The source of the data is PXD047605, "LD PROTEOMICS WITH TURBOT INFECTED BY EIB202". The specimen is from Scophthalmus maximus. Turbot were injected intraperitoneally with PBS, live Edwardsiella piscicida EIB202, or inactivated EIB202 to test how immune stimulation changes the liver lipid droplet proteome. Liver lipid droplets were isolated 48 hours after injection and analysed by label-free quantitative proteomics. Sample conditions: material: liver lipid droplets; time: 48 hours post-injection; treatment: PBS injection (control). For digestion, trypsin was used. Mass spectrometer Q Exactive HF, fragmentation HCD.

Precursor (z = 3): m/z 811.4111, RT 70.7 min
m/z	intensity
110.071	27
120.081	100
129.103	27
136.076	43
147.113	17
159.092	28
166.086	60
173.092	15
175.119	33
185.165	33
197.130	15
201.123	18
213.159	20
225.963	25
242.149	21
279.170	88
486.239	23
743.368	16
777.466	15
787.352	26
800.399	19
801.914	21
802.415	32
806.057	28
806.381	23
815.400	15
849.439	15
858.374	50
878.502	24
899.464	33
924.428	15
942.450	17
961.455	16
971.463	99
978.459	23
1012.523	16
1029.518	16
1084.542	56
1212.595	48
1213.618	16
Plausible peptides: {"FAHTNSEALLQSQGIDGEGVVLF": "90%"}
Mods: none
Theoretical neutral mass: 2431.2020 Da
Matched intensity: 53%
Backbone bonds with an ion: 7 of 22
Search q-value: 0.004
Observed mass: 2431.211 Da
Residues the ladder does not order: F1-A8, S12-G19
Identified fragments: imm H 110.071, imm F 120.081, y1 166.086, VL-CO internal 185.165, VL internal 213.159, LQ internal 242.149, y2 279.170, b9 2+ 486.239, b8 858.374, b9 971.463, b19 2+ 978.459, b10 1084.542, b11 1212.595